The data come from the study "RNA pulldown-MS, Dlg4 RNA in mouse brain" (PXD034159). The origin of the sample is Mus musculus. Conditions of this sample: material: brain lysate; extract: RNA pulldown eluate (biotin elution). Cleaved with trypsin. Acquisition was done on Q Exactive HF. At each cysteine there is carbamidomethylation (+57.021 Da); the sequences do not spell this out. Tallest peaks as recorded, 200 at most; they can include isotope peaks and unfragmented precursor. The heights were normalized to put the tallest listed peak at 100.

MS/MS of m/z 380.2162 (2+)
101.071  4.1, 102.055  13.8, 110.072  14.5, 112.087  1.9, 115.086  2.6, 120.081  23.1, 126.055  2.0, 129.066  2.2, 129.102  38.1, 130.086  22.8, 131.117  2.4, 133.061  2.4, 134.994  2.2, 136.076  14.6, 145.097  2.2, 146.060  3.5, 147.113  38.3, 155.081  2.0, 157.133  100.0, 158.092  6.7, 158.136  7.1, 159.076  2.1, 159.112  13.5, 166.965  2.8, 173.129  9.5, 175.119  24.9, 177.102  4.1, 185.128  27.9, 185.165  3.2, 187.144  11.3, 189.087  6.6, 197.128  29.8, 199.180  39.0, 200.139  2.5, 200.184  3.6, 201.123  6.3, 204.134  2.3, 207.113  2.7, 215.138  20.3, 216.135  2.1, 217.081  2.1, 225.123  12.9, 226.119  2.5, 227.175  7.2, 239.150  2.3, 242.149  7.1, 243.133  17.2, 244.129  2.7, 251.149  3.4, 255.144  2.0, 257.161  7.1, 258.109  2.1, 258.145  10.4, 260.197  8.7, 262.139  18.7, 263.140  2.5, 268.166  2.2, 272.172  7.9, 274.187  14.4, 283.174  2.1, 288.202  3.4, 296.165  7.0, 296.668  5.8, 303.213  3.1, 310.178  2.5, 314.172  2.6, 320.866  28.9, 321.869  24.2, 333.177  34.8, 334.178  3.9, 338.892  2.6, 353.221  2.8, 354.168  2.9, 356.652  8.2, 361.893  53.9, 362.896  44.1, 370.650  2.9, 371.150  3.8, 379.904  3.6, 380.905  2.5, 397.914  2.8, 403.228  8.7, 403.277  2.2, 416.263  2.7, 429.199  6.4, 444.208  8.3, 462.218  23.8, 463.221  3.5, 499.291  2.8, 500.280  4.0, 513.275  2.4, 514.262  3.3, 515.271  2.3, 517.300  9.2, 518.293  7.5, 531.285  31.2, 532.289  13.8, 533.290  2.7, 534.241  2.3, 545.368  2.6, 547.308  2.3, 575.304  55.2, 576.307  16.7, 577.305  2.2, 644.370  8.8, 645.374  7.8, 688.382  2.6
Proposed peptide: ALLEADK
ID confidence: 0.99
Modifications: none
Chemical formula: C33H58N8O12
Error: +0.6 ppm
Matched intensity: 38%
Bond coverage: 6 of 6
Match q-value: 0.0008
Neutral mass: 758.418 Da
Stretches of unproven order: none
Peak labels:
| m/z | ion |
|---|---|
| 147.11 | y1 |
| 262.14 | y2 |
| 333.18 | y3 |
| 462.22 | y4 |
| 575.30 | y5 |
| 688.38 | y6 |
| 185.13 | b2 |
| 129.10 | y1-H2O |
| 130.09 | y1-NH3 |
| 244.13 | y2-H2O |
| 444.21 | y4-H2O |
| 157.13 | a2 |
| 314.17 | int LEA |
| 429.20 | int LEAD |
| 102.06 | imm(E) |
| 158.14 | a2 13C |
| 263.14 | y2 13C |
| 334.18 | y3 13C |
| 463.22 | y4 13C |
| 576.31 | y5 13C |
| 577.31 | y5 13C2 |